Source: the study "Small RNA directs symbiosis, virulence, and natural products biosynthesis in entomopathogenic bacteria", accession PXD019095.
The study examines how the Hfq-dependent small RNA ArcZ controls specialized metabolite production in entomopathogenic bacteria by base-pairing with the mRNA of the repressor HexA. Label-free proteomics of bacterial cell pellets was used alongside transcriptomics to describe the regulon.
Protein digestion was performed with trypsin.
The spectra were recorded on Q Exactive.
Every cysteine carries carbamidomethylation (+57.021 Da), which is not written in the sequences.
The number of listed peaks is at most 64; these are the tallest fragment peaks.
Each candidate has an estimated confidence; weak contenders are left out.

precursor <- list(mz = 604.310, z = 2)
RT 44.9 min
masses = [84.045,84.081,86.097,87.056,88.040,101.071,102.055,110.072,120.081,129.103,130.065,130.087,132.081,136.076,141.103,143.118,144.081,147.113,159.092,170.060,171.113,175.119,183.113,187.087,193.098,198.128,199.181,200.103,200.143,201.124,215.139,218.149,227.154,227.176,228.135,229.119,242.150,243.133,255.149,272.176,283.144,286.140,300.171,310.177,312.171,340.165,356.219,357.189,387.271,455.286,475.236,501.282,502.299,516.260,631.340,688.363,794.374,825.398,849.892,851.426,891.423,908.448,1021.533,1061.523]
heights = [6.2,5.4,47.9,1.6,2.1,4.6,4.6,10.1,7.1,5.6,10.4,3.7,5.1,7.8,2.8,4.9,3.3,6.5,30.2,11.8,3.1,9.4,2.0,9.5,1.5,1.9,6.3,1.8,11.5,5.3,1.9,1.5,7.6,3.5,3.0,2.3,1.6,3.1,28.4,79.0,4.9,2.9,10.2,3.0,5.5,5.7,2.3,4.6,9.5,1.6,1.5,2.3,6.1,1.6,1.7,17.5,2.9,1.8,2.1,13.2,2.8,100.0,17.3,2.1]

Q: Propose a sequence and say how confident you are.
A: WIGYGEDLVR
Confidence in the match: confident, 99%

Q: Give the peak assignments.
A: Imm-E-H2O at 84.045, Imm-L/I at 86.097, Imm-D at 88.040, Imm-E at 102.055, Imm-Y at 136.076, int. IG-CO at 143.118, Imm-W at 159.092, int. IG at 171.113, y1 at 175.119, int. DL-CO at 201.124, int. DL at 229.119, a2 at 272.176, b2 at 300.171, b3 at 357.189, y3 at 387.271, y4 at 502.299, y5 at 631.340, y6 at 688.363, y7 at 851.426, y8-NH3 at 891.423, y8 at 908.448, y9 at 1021.533
Looks chimeric with: ILEVLQEPEYHHVSAEDLYK [z=4] - y1 at 147.113, b2 at 227.176, y2 at 310.177, b3 at 356.219, b4 at 455.286, y7 at 825.398, y9 at 1061.523